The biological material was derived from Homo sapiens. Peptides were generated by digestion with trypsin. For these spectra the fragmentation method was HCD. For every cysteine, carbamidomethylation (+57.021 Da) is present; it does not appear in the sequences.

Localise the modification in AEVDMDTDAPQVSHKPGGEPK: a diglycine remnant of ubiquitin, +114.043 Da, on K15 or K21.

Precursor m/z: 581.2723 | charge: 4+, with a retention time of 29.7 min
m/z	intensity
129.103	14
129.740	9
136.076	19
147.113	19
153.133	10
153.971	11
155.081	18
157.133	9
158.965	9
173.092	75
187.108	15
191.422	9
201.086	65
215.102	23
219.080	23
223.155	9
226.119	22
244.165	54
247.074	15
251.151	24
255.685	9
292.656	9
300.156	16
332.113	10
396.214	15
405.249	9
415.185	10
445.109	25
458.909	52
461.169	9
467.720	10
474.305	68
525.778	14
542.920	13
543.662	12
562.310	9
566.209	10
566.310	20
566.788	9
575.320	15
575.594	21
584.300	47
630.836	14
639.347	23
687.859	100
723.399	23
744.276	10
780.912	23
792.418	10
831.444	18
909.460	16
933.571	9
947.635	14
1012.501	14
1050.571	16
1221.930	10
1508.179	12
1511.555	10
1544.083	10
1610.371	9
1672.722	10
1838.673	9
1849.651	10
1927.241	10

Answer: K15 (AEVDMDTDAPQVSHK[GG]PGGEPK). The ion evidence from y1 at 147.113, y2 at 244.165 and y6 at 584.300 matches a modified K15 and not a modification on K21.

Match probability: 99%
Peak labels:
| m/z | ion |
|---|---|
| 129.10 | y1-H2O |
| 147.11 | y1 |
| 155.08 | internal PG |
| 173.09 | a2 |
| 187.11 | y3^2 |
| 201.09 | b2 |
| 215.10 | internal VD |
| 219.08 | internal DM-CO |
| 226.12 | internal PQ |
| 244.17 | y2 |
| 247.07 | internal DM |
| 292.66 | y6^2 |
| 300.16 | b3 |
| 332.11 | internal DTD |
| 415.19 | b4 |
| 458.91 | y12^3 |
| 461.17 | internal VDMD |
| 525.78 | y9^2 |
| 566.31 | y6-H2O |
| 566.79 | y10-NH3^2 |
| 575.32 | y10^2 |
| 584.30 | y6 |
| 630.84 | y11-NH3^2 |
| 639.35 | y11^2 |
| 687.86 | y12^2 |
| 723.40 | y13^2 |
| 744.28 | b7-H2O |
| 780.91 | y14^2 |
| 831.44 | y15^2 |
| 1050.57 | y9 |